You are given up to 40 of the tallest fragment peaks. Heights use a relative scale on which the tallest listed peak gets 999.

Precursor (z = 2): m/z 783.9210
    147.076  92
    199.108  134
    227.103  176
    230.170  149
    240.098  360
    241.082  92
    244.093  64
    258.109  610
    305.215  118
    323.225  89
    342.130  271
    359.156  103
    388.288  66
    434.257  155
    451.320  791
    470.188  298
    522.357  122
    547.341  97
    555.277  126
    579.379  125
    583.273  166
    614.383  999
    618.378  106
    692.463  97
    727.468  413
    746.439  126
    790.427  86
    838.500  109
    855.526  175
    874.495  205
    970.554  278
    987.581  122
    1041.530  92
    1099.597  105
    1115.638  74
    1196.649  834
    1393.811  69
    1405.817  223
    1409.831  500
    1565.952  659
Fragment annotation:
ion	m/z
y1	451.320
y2	614.383
y3	727.468
y4	855.526
y5	970.554
y6	1099.597
y7	1196.649
b2	258.109
y4-NH3	838.500
b2-H2O	240.098
b2-NH3	241.082
internal PE-CO	199.108
internal PE	227.103
internal DQ	244.093
internal PED	342.130
internal PEDQ	470.188
internal PEDQL	583.273
whole tag	305.215
Shortlist:
#1 EQIPEDQLYK(tmtpro) - very high
PTMs: a TMTpro tag on K10
Formula: C64[13C]7H112N14[15N]2O23
Monoisotopic mass: 1565.8262 Da
Explained intensity: 63%
Backbone bonds with an ion: 8 of 9
Source protein: Plasma membrane calcium-transporting ATPase 3 (Atp2b3, Q64568)

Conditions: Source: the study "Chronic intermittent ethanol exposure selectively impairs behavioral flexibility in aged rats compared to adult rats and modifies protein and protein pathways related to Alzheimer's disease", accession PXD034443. The sample under study is from Rattus norvegicus. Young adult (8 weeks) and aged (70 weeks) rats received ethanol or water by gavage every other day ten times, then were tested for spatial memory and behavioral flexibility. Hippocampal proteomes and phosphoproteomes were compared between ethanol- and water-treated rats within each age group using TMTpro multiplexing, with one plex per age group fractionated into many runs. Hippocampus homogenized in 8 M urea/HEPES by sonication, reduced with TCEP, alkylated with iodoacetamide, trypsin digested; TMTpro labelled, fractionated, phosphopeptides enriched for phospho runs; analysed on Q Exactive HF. Recorded for this sample: material: hippocampus; time: young adult (8 weeks old at start); tmt mix: ethanol gavage and water gavage rats; fraction: 5. Protease for the digest: trypsin. The instrument used was Q Exactive HF.